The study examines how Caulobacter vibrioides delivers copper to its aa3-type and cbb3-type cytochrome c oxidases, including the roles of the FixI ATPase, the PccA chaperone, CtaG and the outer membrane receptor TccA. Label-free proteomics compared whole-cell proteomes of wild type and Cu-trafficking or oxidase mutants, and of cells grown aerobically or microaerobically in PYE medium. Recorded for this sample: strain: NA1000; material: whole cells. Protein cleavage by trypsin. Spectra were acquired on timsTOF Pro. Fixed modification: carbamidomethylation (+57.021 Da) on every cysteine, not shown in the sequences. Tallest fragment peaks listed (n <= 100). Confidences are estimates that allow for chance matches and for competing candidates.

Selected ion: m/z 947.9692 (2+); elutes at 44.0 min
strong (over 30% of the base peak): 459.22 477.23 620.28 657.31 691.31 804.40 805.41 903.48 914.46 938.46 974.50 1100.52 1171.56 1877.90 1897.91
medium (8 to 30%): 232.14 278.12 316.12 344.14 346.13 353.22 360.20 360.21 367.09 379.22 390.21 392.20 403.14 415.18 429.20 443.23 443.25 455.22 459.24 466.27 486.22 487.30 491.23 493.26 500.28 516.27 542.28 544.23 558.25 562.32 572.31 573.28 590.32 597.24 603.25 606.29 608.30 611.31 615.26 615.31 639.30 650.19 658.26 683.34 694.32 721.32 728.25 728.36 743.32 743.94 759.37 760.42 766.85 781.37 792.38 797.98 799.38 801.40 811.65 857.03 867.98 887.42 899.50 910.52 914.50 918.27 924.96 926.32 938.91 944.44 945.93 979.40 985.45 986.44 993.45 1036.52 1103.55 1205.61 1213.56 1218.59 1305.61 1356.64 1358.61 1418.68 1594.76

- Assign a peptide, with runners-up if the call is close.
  {"FESLLSDEAVLAEMGQR": 0.99}

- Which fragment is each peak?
  360.20: y3; 491.23: y4; 620.28: y5; 691.31: y6; 804.40: y7; 903.48: y8; 974.50: y9; 1103.55: y10; 1218.59: y11; 1305.61: y12; 1418.68: y13; 477.23: b4; 590.32: b5; 792.38: b7; 603.25: y5-NH3; 443.23: y8-H2O²⁺; 801.40: y15-NH3²⁺; 346.13: b3-H2O; 459.22: b4-H2O; 572.31: b5-H2O; 562.32: a5; 316.12: DEA internal; 415.18: DEAV internal

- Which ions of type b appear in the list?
  b4, b5 and b7.

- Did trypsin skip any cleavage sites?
  No missed sites.

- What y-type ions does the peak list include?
  y3, y4, y5, y6, y7, y8, y9, y10, y11, y12 and y13.